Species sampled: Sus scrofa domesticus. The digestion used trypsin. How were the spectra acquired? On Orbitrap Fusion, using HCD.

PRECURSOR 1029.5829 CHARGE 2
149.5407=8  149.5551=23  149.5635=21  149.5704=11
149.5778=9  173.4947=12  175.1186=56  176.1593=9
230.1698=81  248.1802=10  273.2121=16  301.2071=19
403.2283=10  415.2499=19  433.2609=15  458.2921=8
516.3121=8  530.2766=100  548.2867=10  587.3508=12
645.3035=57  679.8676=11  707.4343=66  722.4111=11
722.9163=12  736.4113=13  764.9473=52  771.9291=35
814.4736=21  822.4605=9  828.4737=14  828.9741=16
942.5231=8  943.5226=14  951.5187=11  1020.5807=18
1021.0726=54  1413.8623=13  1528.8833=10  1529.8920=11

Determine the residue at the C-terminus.
R, arginine.

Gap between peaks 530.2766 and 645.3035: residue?
The gap amounts to 115.0269; the matching residue is aspartate (D) at residue mass 115.0269.

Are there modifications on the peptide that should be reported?
Yes. Reportable: a TMT 6/10/11-plex tag on the N-terminus and a TMT 6/10/11-plex tag on K6.

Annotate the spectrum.
y1 (175.1186), y3 (403.2283), y4 (516.3121), y5 (587.3508), y7 (814.4736), y8 (943.5226), y10 (1413.8623), y10++ (707.4343), y11 (1528.8833), y11++ (764.9473), y12++ (822.4605), b1 (301.2071), b2 (415.2499), b3 (530.2766), b4 (645.3035), b8++ (679.8676), b9++ (736.4113), b10++ (771.9291), b11++ (828.4737), b13++ (942.5231), a1 (273.2121), p-H2O++ (1020.5807), p-NH3++ (1021.0726), cleaved tag (230.1698), b11++ M+1 (828.9741), y11 M+1 (1529.8920)

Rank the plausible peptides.
[+229.1629]-ANDDLK[+229.1629]ENIAIVER (confidence 99%)

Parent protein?
Myosin-7 (MYH7, P79293), residues 1663 to 1676; number of other genes with the same peptide: 13.

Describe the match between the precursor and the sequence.
From the calculated m/z, 1029.5834, an error of -0.5 ppm follows.

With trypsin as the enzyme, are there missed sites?
The enzyme failed to cut after K6, giving a count of 1.

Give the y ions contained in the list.
y1, y3, y4, y5, y7, y8, y10, y11 and y12.